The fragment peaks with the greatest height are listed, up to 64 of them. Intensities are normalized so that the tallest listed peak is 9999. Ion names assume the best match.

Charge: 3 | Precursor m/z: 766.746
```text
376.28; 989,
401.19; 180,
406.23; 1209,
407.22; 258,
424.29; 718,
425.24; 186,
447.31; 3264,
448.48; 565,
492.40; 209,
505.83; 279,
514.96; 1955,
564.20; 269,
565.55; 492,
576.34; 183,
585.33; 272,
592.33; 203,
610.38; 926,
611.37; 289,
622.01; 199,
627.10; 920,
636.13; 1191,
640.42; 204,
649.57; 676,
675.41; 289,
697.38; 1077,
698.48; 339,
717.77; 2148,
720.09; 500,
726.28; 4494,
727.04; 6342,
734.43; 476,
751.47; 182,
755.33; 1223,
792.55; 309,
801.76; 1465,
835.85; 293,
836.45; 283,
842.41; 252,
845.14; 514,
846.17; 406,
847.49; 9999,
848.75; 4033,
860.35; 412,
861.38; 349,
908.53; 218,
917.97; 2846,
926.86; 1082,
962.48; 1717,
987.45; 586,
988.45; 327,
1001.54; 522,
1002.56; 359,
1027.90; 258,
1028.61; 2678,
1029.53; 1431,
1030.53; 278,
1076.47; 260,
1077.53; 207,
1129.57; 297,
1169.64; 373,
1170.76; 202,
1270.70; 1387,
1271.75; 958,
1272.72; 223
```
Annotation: 376.28 y1 +K[+229.1629], 447.31 y2 +A, 610.38 y3 +Y, 697.38 y4 +S, 1028.61 y7 +PAY, 514.96 y7^2, 1129.57 y8 +T, 649.57 y10^2 +PA, 726.28 y12^2 +PG, 576.34 b3 +[+229.1629]-MTN, 734.43 b5 +TG, 847.49 b6 +L, 1001.54 b8 +PG, 1169.64 b10 +PA, 585.33 b10^2, 1270.70 b11 +T, 636.13 b11^2, 801.76 b14^2 +PAY, 926.86 b16^2 +SY, 962.48 b17^2 +A, 842.41 y5-18, 627.10 b11-18^2, 675.41 b12-18^2, 792.55 b14-18^2, 448.48 y2 M+1, 611.37 y3 M+1, 698.48 y4 M+1, 1002.56 b8 M+1, 1029.53 y7 M+1, 1170.76 b10 M+1, 1271.75 b11 M+1
Interpretation: [+229.1629]-MTNTGLPGPATPAYSYAK[+229.1629]
Chance of being right: 99%
Other contenders: none close
Modifications: a TMT 6/10/11-plex tag on the N-terminus and a TMT 6/10/11-plex tag on K18
Chemical formula: C98[13C]8H166N22[15N]2O30S
Calculated monoisotopic mass: 2297.2131 Da
Backbone bonds with an ion: 10 of 17
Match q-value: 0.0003
Protein match: CTTNBP2 N-terminal-like protein (CTTNBP2NL, Q9P2B4)
Species: Homo sapiens
Measured neutral mass: 2297.216 Da

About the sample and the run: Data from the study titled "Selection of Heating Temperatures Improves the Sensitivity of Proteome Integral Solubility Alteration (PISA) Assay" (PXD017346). The analysed material came from Homo sapiens. Sample details: material: cell line lysate. Peptides were produced with trypsin as the protease. Run on Orbitrap Fusion, fragmented with CID. Fragment masses are of low resolution, good to about 0.5 m/z.